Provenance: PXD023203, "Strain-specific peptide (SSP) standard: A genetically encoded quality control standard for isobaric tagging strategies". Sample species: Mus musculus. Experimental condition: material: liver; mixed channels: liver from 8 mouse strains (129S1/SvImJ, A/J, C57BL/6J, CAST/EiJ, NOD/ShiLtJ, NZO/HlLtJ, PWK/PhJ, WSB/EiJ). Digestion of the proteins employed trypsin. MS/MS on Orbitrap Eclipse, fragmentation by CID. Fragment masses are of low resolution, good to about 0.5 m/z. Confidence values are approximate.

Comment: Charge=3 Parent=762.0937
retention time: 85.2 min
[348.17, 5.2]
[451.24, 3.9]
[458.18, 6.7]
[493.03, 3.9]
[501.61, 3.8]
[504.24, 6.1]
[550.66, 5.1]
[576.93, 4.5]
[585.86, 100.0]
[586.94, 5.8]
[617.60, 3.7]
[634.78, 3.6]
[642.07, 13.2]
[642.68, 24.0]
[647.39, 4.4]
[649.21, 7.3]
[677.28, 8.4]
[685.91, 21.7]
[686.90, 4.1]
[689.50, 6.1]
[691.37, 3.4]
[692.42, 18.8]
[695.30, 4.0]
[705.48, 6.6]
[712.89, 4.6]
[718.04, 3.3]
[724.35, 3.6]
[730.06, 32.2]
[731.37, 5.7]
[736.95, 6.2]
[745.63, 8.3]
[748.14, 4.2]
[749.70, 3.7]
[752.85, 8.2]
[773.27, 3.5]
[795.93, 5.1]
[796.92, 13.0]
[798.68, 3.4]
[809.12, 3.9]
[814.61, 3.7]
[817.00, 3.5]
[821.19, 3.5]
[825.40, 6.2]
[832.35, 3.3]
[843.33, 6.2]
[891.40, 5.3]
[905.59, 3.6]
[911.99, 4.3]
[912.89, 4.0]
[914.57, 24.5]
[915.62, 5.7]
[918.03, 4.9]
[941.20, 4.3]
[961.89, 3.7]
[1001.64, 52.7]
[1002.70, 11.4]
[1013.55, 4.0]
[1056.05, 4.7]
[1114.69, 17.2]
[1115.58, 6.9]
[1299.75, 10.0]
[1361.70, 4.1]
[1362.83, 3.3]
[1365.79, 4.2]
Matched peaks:
mz,ion
504.24,y4
914.57,y8
1001.64,y9 +S
1114.69,y10 +I
1299.75,y12 +NA
796.92,y15++ +PPV
692.42,b3 +[TMTpro]-LC[Carbamidomethyl]N
585.86,b8++
642.68,b9++ +I
685.91,b10++ +S
677.28,b10-H2O++ or b10-NH3++
915.62,y8 iso1
1002.70,y9 iso1
1115.58,y10 iso1
First choice: [TMTpro]-LC[Carbamidomethyl]NPPVNAISPTVITEVR
Probability correct: 99%
PTMs: a TMTpro tag on the N-terminus and carbamidomethylation on C2; Elemental formula: C94[13C]7H171N25[15N]2O30S; Bond coverage: 6 of 17; Species: Mus musculus; Measured neutral mass: 2283.259 Da